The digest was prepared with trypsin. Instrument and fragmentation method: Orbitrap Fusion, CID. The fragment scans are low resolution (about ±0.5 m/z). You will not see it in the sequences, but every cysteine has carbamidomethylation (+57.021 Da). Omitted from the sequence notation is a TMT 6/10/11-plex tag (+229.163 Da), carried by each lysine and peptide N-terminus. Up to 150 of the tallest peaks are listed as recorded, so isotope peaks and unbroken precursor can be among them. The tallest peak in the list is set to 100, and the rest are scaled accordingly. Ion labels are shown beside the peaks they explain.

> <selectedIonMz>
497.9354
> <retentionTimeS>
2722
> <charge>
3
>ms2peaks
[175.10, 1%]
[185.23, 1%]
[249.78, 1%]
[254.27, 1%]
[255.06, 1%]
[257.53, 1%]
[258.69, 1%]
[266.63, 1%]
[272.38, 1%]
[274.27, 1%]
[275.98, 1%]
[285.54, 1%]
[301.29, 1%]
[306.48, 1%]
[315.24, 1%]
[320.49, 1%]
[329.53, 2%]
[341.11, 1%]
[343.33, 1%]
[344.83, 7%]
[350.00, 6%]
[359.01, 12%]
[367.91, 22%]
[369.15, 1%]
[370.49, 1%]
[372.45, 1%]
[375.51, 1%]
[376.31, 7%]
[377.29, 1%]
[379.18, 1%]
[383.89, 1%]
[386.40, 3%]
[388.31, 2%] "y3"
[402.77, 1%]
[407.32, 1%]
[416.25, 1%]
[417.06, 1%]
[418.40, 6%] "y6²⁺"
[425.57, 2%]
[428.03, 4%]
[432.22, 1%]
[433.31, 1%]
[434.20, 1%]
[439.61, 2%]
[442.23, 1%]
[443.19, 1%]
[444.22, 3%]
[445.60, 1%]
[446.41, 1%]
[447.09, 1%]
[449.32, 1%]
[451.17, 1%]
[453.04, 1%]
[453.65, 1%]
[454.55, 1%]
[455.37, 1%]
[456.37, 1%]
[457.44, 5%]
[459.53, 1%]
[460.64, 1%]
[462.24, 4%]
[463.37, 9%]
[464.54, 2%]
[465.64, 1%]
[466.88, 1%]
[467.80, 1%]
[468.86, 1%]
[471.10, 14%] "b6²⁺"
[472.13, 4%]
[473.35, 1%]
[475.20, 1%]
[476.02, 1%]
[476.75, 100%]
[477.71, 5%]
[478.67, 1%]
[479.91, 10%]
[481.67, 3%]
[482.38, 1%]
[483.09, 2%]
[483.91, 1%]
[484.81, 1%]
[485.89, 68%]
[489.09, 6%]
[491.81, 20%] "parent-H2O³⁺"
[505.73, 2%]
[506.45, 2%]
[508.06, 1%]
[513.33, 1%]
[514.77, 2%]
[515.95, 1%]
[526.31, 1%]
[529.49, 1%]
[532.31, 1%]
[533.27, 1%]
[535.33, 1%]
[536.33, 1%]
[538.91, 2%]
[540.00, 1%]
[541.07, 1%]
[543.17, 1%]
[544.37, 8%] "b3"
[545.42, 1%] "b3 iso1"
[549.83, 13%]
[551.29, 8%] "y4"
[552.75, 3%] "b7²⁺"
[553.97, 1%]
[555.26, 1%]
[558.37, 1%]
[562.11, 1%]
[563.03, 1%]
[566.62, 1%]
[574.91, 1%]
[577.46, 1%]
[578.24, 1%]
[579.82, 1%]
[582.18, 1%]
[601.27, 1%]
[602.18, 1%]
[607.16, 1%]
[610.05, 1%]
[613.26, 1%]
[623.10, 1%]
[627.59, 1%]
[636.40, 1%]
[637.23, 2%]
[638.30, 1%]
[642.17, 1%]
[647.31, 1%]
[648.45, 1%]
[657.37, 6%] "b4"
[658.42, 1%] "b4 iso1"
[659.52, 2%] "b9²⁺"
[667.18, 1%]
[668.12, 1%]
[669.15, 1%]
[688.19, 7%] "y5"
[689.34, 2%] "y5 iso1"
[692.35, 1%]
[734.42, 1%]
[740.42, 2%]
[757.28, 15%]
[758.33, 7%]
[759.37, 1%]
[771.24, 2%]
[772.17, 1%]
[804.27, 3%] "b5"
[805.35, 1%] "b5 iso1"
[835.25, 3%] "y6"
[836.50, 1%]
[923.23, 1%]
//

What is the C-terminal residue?
That is arginine (R).

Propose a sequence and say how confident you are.
VNTLM[+15.9949]HYNVR
Confidence: very high

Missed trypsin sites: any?
Count: 0.

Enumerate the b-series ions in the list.
b3, b4, b5, b6, b7 and b9.

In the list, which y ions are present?
y3, y4, y5 and y6.

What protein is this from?
Plexin-B2 (PLXNB2, O15031), residues 1542 to 1551.